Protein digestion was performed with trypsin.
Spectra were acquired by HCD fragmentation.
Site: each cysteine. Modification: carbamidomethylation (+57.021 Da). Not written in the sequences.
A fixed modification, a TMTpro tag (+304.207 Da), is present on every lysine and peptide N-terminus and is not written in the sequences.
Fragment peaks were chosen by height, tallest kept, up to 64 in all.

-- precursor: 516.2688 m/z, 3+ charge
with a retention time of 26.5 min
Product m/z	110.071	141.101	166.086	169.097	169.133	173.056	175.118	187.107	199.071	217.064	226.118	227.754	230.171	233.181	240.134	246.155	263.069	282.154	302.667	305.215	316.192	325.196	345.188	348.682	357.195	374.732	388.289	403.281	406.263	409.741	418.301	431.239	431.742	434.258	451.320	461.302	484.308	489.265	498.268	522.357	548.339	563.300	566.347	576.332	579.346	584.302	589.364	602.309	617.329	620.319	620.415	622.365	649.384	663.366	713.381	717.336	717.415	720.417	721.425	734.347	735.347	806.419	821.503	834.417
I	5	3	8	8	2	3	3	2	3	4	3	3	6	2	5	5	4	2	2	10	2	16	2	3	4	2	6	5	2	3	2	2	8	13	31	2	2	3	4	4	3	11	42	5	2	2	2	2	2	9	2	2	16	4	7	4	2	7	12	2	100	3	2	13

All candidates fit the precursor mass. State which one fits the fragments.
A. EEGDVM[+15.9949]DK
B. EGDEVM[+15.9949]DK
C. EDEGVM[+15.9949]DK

Candidate A. Series b and y, matched ions: 9 for A, 7 for B and 7 for C.

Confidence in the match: near certain
Marked peaks:
| m/z | ion |
|---|---|
| 735.347 | b4 |
| 566.347 | y2 |
| 451.320 | y1 |
| 325.196 | y3-CH4SO^2 |
| 649.384 | y3-CH4SO |
| 834.417 | b5 |
| 434.258 | b1 |
| 563.300 | b2 |
| 305.215 | tag ion |
| 620.319 | b3 |
| 713.381 | y3 |
| 357.195 | y3^2 |
| 263.069 | int(M[+15.9949]D) |
| 717.336 | b4-H2O |
| 548.339 | y2-H2O |
| 806.419 | a5 |
| 173.056 | int(GD) |
| 348.682 | y3-NH3^2 |
| 602.309 | b3-H2O |
| 406.263 | a1 |